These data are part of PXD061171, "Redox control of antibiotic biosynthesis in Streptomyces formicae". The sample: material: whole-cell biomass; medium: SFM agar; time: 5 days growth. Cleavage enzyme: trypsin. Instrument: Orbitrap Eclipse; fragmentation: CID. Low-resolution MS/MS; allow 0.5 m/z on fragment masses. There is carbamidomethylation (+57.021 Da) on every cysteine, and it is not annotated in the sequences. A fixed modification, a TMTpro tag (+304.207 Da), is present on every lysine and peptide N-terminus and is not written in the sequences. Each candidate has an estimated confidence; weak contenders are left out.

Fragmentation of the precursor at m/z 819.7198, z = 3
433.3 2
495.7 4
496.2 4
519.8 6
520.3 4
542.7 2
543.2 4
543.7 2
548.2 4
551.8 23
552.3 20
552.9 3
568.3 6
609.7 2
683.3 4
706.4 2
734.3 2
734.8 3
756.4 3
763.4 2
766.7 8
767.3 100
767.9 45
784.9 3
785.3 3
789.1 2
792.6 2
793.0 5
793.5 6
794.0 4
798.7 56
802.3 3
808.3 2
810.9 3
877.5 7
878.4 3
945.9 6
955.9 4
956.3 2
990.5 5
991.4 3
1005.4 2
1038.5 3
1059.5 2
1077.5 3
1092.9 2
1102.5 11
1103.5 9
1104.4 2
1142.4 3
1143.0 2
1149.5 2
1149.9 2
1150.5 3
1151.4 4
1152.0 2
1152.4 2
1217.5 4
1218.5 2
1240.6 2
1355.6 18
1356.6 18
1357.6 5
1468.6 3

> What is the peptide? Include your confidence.
QDGTGNISYDPANHDFM[+15.9949]VR - 99%

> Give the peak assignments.
b1 (433.3) | a2 (520.3) | b2 (548.2) | y9^2 (551.8) | y4 (568.3) | y5 (683.3) | b4 (706.4) | y12^2 (734.3) | b5 (763.4) | y6-H2O (802.3) | b6 (877.5) | b6 iso1 (878.4) | b7 (990.5) | b7 iso1 (991.4) | y8 (1005.4) | b8-H2O (1059.5) | b8 (1077.5) | y9 (1102.5) | y9 iso1 (1103.5) | y10 (1217.5) | y10 iso1 (1218.5) | b9 (1240.6) | b10 (1355.6) | b10 iso1 (1356.6)